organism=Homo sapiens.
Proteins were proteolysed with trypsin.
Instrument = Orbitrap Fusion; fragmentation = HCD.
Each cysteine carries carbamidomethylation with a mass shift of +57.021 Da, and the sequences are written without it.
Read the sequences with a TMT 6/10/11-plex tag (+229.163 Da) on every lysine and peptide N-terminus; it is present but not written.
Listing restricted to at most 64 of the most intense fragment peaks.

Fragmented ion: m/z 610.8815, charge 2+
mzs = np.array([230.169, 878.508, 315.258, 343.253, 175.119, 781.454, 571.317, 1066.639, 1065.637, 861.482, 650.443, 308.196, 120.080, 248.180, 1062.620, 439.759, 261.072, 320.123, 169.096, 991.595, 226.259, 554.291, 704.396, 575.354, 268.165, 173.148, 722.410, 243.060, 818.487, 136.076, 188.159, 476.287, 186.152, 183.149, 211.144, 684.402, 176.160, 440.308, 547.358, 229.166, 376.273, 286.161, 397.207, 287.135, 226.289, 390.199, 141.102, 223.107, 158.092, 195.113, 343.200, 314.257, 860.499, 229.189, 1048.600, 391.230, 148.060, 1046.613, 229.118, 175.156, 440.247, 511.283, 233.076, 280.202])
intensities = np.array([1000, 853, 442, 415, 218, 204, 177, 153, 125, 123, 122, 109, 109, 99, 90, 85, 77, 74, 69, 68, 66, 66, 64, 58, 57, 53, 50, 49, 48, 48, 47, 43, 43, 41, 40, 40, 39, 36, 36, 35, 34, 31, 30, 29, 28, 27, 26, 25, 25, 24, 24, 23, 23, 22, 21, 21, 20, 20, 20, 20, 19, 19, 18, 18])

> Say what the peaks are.
internal PA-28 141.10 | y1-17 158.09 | internal PA 169.10 | y1 175.12 | internal PL-28 183.15 | internal PP 195.11 | internal PL 211.14 | internal VE 229.12 | intact tag 230.17 | internal PAV 268.17 | y5^2 286.16 | y2-17 287.14 | internal PPL 308.20 | a1 315.26 | b1 343.25 | y7^2 391.23 | internal PAVE 397.21 | y8^2 439.76 | b2 440.31 | internal PPLPA 476.29 | y5-17 554.29 | y5 571.32 | internal PPLPAV 575.35 | b4 650.44 | y6 684.40 | y7 781.45 | y8-18 860.50 | y8-17 861.48 | y8 878.51

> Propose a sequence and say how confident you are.
LPPLPAVER [secure]

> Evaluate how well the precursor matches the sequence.
m/z calculated: 610.8819. Resulting error: -0.6 ppm.

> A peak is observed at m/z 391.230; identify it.
The annotation at m/z 391.230 is y7^2, which stands for the last 7 residues (PLPAVER), charge 2+.

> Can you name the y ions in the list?
y1, y5, y6, y7 and y8.